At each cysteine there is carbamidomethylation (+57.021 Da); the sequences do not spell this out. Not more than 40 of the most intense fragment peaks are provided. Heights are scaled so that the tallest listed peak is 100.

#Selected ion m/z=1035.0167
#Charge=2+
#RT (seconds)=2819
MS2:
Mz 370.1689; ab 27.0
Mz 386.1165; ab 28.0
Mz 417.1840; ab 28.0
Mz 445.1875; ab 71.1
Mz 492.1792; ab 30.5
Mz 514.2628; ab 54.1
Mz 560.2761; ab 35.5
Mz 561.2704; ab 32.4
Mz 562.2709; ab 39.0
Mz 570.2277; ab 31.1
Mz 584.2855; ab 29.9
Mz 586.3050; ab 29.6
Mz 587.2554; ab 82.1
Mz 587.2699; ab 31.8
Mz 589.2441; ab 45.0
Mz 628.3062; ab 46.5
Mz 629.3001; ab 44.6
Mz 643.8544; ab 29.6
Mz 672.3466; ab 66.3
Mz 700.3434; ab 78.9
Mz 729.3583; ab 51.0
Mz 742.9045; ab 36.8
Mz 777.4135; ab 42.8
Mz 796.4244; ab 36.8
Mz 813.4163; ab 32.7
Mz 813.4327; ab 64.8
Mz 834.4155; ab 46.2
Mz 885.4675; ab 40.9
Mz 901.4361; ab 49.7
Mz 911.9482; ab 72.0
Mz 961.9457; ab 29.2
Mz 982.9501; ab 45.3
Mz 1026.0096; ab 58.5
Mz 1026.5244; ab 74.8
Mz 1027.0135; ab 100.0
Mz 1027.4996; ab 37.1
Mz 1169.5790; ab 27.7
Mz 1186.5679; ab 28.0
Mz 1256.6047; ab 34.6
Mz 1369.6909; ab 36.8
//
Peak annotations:
445.19 b4
514.26 y4
570.23 b6-NH3
584.29 y10-H2O++
587.26 b6
628.31 y5
672.35 a7
700.34 b7
729.36 y6
777.41 y14++
813.43 b8
901.44 y8
961.95 b18++
1026.01 parent-H2O++
1256.60 y11
1369.69 y12
First choice: CGNIAAILAFHTATNHETK, 99%
Mods: only the fixed ones | Formula: C89H141N27O28S | Calculated monoisotopic mass: 2068.0160 Da | Precursor mass error: +1.4 ppm | Matched intensity: 46% | Bonds covered: 10 of 18 | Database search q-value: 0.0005 | Precursor neutral mass: 2068.019 Da | Residues whose order the peaks leave open: C1-I4, A9-H11, T12-A13, H16-T18

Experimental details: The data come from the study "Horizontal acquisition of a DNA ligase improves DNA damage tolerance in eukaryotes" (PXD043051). The sample was sourced from Adineta vaga. Experimental condition: material: whole animal soluble protein extract. Digestion of the proteins employed trypsin. These spectra were measured on timsTOF Pro.